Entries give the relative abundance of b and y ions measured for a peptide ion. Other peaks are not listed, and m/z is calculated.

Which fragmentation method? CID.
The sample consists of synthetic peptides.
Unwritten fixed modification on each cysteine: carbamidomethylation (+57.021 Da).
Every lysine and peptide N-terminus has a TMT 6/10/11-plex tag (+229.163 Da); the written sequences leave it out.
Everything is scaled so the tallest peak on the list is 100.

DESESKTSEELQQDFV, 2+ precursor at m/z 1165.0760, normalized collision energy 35
345.1971 3 b1
474.2397 3 b2
661.8456 1 b8^2
690.3144 4 b4
726.3669 6 b9^2
776.9064 2 y11^2
777.3464 2 b5
790.8882 15 b10^2
847.4302 10 b11^2
911.4595 21 b12^2
975.4888 15 b13^2
1033.0023 100 b14^2
1106.5365 13 b15^2
1134.6042 3 b6
1235.6520 2 b7
1322.6840 1 b8
1451.7266 4 b9
1552.8057 1 y11
1580.7692 5 b10
1639.8376 3 y12
1693.8533 4 b11
1821.9119 2 b12
1855.9122 1 y14
1984.9548 1 y15

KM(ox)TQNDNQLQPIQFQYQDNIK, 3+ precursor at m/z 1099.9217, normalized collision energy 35
376.2757 13 y1
489.3598 3 y2
505.2794 2 y6^2
587.4281 4 b1
596.8234 23 b6^2
603.4027 19 y3
642.8429 3 y8^2
653.8449 3 b7^2
706.8722 5 y9^2
717.8742 18 b8^2
718.4297 14 y4
734.4635 2 b2
774.4163 16 b9^2
811.9406 31 y11^2
835.5112 3 b3
838.4456 100 b10^2
846.4882 10 y5
875.9699 3 y12^2
886.9719 6 b11^2
932.5120 2 y13^2
943.5139 22 b12^2
963.5698 5 b4
1007.5432 22 b13^2
1009.5516 20 y6
1077.6127 22 b5
1081.0774 32 b14^2
1111.0762 2 y16^2
1137.6101 11 y7
1145.1067 8 b15^2
1192.6396 4 b6
1226.6384 8 b16^2
1284.6786 25 y8
1306.6826 4 b7
1348.1812 15 b18^2
1356.1685 2 y20^2
1405.2026 4 b19^2
1412.7372 16 y9
1434.7411 5 b8
1461.7446 13 b20^2
1525.8212 6 y10
1547.8252 9 b9
1622.8740 56 y11
1675.8838 24 b10
1750.9325 8 y12
1886.0206 1 b12

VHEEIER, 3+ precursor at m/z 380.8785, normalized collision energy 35
175.1190 38 y1
209.1264 5 y3^2
233.6524 55 b2^2
273.6477 1 y4^2
298.1737 66 b3^2
304.1616 46 y2
329.2386 44 b1
338.1690 7 y5^2
362.6950 96 b4^2
406.6985 7 y6^2
417.2456 61 y3
419.2370 16 b5^2
466.2975 100 b2
483.7583 20 b6^2
546.2882 52 y4
595.3401 5 b3
675.3308 30 y5
724.3827 3 b4

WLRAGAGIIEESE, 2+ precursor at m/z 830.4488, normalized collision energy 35
416.2495 7 b1
442.7688 6 b6^2
471.2796 7 b7^2
493.1776 1 y4
527.8216 14 b8^2
529.3336 7 b2
566.2856 1 y11^2
584.3636 57 b9^2
606.2617 4 y5
622.8277 7 y12^2
648.8849 87 b10^2
685.4347 11 b3
713.4062 100 b11^2
719.3458 5 y6
756.4718 71 b4
776.3672 12 y7
813.4933 20 b5
847.4044 7 y8
884.5304 13 b6
904.4258 17 y9
941.5519 5 b7
975.4630 1 y10
1054.6359 16 b8
1131.5641 7 y11
1167.7200 15 b9
1244.6481 8 y12
1296.7626 6 b10
1425.8052 3 b11